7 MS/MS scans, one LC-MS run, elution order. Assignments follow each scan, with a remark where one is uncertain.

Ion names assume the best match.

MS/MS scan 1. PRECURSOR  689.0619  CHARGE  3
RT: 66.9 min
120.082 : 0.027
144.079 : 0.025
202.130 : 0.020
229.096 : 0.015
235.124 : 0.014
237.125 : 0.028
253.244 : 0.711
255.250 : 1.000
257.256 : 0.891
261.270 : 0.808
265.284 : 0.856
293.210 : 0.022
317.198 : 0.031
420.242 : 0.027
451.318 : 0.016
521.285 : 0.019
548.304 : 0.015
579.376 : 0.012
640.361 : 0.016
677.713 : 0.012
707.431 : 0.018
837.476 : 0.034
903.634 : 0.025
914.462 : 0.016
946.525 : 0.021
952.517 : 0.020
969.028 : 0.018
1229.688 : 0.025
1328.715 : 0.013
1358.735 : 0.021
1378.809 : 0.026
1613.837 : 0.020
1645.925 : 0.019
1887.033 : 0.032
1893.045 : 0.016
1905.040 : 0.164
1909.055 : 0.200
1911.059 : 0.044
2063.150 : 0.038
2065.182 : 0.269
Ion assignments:
mz,ion
451.318,y1
579.376,y2
707.431,y3
1645.925,y8
420.242,b1
521.285,b2
1229.688,b5
1358.735,b6
640.361,a3
120.082,F immonium
Proposed sequence: [TMTpro]-DTFK[TMTpro]EEQQK[TMTpro], fairly high, 90%
Modified residues: a TMTpro tag on the N-terminus, a TMTpro tag on K4 and a TMTpro tag on K9
Formula: C73[13C]21H152N16[15N]6O28
Backbone bonds with an ion: 6 of 8

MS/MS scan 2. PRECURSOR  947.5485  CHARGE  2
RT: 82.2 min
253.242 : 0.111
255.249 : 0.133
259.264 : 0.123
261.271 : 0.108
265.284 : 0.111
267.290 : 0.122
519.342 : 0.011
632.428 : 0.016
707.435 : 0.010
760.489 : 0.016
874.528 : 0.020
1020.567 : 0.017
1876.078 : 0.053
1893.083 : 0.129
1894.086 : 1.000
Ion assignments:
mz,ion
707.435,y3
1020.567,y6
519.342,b2
632.428,b3
760.489,b4
874.528,b5
1894.086,parent
Proposed sequence: [TMTpro]-TIIQNPTDQQK[TMTpro], fairly high, 90%
Modified residues: a TMTpro tag on the N-terminus and a TMTpro tag on K11
Formula: C70[13C]14H142N18[15N]4O26
Backbone bonds with an ion: 5 of 10
Source protein: Proliferation-associated protein 2G4 (Pa2g4, G3HRK0)

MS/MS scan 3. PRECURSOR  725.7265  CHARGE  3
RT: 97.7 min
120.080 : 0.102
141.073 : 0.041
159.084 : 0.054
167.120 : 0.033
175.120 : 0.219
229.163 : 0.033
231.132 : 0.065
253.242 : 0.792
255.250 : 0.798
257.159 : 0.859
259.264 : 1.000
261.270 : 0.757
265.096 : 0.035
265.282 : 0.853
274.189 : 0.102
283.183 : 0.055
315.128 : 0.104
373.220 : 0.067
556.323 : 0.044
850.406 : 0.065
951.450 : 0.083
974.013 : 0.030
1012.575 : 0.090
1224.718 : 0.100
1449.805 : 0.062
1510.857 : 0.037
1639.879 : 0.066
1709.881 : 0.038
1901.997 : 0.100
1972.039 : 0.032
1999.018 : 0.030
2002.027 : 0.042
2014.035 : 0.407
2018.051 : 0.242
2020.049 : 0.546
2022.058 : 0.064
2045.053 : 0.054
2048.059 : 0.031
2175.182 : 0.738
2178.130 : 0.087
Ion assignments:
mz,ion
175.120,y1
274.189,y2
850.406,y7
951.450,y8
1012.575,b3
556.323,b4(2+)
1224.718,b5
1510.857,b8
1639.879,b9
1901.997,b11
257.159,y2-NH3
2175.182,parent
315.128,int. GQE
120.080,F immonium
Proposed sequence: [TMTpro]-C[Carbamidomethyl]K[TMTpro]DVLTGQEFDVR, high, 99%
Modified residues: a TMTpro tag on the N-terminus, carbamidomethylation on C1 and a TMTpro tag on K2
Formula: C82[13C]14H157N21[15N]4O29S
Backbone bonds with an ion: 8 of 12
Source protein: Glycerol-3-phosphate dehydrogenase (Gpd2, G3HT22)

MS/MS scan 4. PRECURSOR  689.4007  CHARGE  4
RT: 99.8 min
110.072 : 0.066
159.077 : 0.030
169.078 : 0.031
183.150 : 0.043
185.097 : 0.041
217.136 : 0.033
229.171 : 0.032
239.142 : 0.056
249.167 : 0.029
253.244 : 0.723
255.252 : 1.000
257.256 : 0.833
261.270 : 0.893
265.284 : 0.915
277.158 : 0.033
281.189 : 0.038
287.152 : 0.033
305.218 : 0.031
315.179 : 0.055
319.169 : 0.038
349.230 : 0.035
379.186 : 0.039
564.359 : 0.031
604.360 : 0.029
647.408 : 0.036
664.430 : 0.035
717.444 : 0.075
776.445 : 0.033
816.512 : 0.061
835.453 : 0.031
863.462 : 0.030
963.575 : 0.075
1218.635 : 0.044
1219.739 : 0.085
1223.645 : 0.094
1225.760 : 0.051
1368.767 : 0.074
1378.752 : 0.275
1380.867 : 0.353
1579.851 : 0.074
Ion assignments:
mz,ion
963.575,y6
1368.767,b8
1579.851,b10
Proposed sequence: [TMTpro]-AASGTK[TMTpro]EDPNLVPSITNK[TMTpro], low, 60% or other, low, 40%

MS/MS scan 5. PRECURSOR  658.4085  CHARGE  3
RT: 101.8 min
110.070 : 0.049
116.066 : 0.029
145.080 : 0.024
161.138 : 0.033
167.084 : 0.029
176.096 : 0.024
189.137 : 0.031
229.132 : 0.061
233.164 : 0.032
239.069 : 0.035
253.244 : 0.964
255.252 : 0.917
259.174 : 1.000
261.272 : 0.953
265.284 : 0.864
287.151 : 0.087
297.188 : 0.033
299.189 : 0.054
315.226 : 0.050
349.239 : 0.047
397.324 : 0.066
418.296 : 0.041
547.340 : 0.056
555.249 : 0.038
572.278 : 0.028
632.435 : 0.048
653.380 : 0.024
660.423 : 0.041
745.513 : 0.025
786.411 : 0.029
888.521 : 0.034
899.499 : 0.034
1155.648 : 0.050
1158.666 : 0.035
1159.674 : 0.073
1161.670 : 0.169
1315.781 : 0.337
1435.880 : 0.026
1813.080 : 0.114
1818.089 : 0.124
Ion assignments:
mz,ion
653.380,y3
418.296,b1
547.340,b2
660.423,b3
888.521,b5
1435.880,b7
632.435,a3
Proposed sequence: [TMTpro]-LEIIDK[TMTpro]DSK[TMTpro], fairly high, 90%
Modified residues: a TMTpro tag on the N-terminus, a TMTpro tag on K6 and a TMTpro tag on K9
Formula: C70[13C]21H156N14[15N]6O26
Backbone bonds with an ion: 6 of 8

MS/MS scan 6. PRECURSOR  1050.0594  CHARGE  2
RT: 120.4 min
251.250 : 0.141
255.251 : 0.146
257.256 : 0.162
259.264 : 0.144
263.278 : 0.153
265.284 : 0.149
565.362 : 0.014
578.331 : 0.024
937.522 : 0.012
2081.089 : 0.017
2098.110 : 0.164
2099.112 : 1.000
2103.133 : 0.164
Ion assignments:
mz,ion
565.362,y2
937.522,y6
578.331,b2
2099.112,parent
Proposed sequence: [TMTpro]-C[Carbamidomethyl]LPVC[Carbamidomethyl]IDVGTDNK[TMTpro], fairly high, 90%
Modified residues: a TMTpro tag on the N-terminus, carbamidomethylation on C1, carbamidomethylation on C5 and a TMTpro tag on K13
Formula: C77[13C]14H153N19[15N]4O28S2
Backbone bonds with an ion: 3 of 12
Source protein: Malic enzyme (Me2, A0A9J7FCB0)

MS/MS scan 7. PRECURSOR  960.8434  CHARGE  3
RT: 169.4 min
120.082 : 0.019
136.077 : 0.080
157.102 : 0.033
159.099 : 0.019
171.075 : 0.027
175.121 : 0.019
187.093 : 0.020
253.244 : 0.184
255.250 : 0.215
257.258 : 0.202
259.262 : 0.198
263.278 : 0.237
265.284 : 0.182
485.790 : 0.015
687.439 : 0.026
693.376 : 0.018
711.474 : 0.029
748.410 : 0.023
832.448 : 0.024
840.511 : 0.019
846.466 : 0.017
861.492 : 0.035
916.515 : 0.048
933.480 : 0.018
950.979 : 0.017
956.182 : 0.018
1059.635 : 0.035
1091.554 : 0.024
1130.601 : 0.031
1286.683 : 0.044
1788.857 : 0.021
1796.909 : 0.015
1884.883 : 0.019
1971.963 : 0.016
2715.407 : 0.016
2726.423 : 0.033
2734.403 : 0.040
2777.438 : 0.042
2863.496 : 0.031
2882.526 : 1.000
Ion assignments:
mz,ion
175.121,y1
832.448,y7
1091.554,y9
933.480,y16(2+)
687.439,b4
916.515,b6
1130.601,b8
1286.683,b10
136.077,Y immonium
Proposed sequence: [TMTpro]-VSPVNDVDVGVYQLMQSEQLLSR, fairly high, 90%
Modified residues: a TMTpro tag on the N-terminus
Formula: C119[13C]7H207N31[15N]2O41S
Backbone bonds with an ion: 8 of 22
Source protein: Charged multivesicular body protein 7 (Chmp7, G3GUZ0)

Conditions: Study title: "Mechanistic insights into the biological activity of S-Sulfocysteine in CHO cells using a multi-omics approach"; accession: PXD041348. Species sampled: Cricetulus griseus. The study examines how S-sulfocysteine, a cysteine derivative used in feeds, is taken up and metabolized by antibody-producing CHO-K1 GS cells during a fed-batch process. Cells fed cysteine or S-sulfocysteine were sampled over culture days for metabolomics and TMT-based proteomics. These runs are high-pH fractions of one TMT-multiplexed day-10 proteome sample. Recorded for this sample: run type: fraction series; strain: CHO-K1 GS; material: cells; extract: tryptic peptides, high pH reversed-phase fraction; fraction: fraction 3. Protein cleavage by trypsin. The mass spectrometer was timsTOF Pro.